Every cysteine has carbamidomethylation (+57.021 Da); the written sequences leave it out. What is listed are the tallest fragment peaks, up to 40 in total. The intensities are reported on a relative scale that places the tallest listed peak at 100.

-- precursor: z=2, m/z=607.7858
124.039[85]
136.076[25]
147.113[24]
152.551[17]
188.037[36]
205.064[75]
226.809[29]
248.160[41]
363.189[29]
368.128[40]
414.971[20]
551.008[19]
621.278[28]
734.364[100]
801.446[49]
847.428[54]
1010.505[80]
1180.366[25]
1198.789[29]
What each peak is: 147.113 [y1]; 248.160 [y2]; 363.189 [y3]; 621.278 [y5]; 734.364 [y6]; 1010.505 [y8]; 205.064 [b2]; 368.128 [b3]; 136.076 [imm Y]
Candidate: GM[Oxidation]YLLEEDTK
Confidence in the match: firm, 99%
Precursor mass error: +2.8 ppm
Share of listed intensity explained: 55%
Backbone bonds with an ion: 7 of 9
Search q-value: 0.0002

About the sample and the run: Proteins were subjected to digestion with trypsin. Recorded on Orbitrap Exploris 240.